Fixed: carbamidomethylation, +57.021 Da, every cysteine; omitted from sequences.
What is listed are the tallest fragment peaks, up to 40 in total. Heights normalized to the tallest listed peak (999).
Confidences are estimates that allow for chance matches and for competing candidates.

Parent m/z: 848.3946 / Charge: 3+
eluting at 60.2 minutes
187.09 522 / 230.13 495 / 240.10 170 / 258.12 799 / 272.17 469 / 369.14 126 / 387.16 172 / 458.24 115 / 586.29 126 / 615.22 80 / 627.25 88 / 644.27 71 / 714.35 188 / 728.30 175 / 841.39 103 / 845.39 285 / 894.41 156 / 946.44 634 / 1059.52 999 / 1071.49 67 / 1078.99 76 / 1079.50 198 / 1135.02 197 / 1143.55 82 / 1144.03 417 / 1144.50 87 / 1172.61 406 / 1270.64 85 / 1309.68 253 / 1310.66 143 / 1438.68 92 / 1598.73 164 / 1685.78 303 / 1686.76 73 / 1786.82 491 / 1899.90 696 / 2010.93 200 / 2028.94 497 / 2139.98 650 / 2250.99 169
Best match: AWEQELTSCEHILTMQQGEPR, firm
PTMs: only the fixed ones | Calculated monoisotopic mass: 2542.1581 Da | Mass error: +1.5 ppm | Share of listed intensity explained: 75% | Backbone bonds with an ion: 16 of 20 | Protein match: Ubiquitin carboxyl-terminal hydrolase (SMACR_09023, A0A8S8ZXH7) | Protein positions: 145-165 | Precursor neutral mass: 2542.162 Da
Fragment assignments: 1059.52 = y9, 258.12 = b2, 1899.90 = y16, 2139.98 = y18-NH3, 946.44 = y8, 2028.94 = y17, 230.13 = a2, 1786.82 = y15, 272.17 = y2, 1172.61 = y10, 1685.78 = y14, 845.39 = y7, 1309.68 = y11, 2010.93 = y17-H2O, 1135.02 = y19-NH3(2+), 714.35 = y6, 387.16 = b3, 1598.73 = y13, 586.29 = y5, 458.24 = y4, 627.25 = b5-NH3, 1078.99 = y18(2+), 644.27 = b5

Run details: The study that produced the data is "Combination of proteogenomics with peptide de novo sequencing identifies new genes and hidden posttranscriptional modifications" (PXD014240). This one is from Sordaria macrospora. Sample conditions: strain: R19027 (wild type); genotype: wild type; genome: PRJNA391581; material: mycelium; time: 7 days; medium: BMM liquid medium; method: trypsin digestion, pH 8. The proteins underwent trypsin digestion.